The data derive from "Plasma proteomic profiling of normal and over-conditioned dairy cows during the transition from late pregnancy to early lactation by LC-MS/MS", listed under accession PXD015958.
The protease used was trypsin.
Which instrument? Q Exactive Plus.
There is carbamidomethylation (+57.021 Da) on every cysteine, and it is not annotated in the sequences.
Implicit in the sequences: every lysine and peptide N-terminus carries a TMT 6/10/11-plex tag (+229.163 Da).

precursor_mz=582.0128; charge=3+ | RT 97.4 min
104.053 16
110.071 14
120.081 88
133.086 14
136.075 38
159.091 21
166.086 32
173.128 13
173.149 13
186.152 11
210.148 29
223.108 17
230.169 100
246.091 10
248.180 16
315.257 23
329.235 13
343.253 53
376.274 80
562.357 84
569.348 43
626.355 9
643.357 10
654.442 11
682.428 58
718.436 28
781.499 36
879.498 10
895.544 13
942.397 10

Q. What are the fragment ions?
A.
376.274 y(1)
562.357 y(2)
718.436 y(4)
343.253 b(1)
569.348 b(3)
682.428 b(4)
781.499 b(5)
895.544 b(6)
315.257 a(1)
246.091 internal-NM
104.053 Imm-M
159.091 Imm-W
230.169 whole tag

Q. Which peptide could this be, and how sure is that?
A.
  IPELVNMGVWK - 0.99